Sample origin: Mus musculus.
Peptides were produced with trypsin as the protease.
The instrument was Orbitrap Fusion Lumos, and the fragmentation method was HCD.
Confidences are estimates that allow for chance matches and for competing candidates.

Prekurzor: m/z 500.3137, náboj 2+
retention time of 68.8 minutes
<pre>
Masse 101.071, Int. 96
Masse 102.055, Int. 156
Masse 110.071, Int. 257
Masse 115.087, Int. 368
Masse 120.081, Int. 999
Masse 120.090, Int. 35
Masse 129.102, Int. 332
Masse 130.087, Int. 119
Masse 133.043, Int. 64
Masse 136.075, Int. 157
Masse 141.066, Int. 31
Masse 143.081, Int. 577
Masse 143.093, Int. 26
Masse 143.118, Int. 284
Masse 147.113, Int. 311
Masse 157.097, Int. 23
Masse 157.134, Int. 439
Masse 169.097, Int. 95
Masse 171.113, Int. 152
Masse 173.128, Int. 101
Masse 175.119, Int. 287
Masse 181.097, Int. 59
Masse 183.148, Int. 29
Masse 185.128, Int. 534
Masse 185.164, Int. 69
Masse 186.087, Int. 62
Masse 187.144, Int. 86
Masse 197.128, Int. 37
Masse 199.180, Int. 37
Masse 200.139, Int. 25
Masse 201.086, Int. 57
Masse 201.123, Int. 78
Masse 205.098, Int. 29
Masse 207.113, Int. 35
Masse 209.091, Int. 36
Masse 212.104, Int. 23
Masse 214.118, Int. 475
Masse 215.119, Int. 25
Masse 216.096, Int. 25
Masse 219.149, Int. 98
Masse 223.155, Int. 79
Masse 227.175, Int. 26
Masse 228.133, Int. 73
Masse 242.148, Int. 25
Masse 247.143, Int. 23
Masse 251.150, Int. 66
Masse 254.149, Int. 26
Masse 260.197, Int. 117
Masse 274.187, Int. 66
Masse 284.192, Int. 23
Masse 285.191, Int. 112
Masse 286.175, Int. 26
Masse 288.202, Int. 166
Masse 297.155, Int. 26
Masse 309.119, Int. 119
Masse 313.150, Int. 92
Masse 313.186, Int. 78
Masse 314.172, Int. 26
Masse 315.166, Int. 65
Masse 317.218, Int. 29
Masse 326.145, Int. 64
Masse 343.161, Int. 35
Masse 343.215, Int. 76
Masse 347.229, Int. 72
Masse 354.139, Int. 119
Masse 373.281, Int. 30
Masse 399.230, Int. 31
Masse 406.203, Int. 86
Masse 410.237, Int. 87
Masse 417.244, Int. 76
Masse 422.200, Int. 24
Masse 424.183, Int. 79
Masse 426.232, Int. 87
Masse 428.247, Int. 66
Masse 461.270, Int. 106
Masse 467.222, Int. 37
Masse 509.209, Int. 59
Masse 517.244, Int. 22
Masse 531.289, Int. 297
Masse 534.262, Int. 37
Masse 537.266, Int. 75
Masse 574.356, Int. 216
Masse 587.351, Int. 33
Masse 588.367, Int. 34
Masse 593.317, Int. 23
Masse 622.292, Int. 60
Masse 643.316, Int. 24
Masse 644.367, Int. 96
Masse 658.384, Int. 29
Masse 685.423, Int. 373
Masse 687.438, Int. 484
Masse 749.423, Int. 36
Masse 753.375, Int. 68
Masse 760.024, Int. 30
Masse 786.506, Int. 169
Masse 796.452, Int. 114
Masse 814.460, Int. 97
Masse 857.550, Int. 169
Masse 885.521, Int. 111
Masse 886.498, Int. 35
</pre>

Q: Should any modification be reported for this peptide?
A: The answer is no.

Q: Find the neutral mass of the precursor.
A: Neutral mass: 998.613 Da; formula: (m/z − 1.00728) × 2.

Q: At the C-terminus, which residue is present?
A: K, lysine.

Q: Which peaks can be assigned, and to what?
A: 147.113 = y1 +K; 260.197 = y2 +I; 347.229 = y3 +S; 461.270 = y4 +N; 574.356 = y5 +I; 687.438 = y6 +L; 786.506 = y7 +V; 857.550 = y8 +A; 143.081 = b2 +AA; 214.118 = b3 +A; 313.186 = b4 +V; 129.102 = y1-H2O; 130.087 = y1-NH3; 115.087 = a2; 285.191 = a4; 242.148 = internal-AAV; 297.155 = internal-INS-H2O; 315.166 = internal-INS; 428.247 = internal-LINS

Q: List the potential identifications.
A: AAAVLINSIK, probability 0.99
Looks chimeric with: NDLAVVDVR [z=2] - 175.119 = y1; 274.187 = y2; 343.161 = b3; 587.351 = y5; 658.384 = y6; 886.498 = y8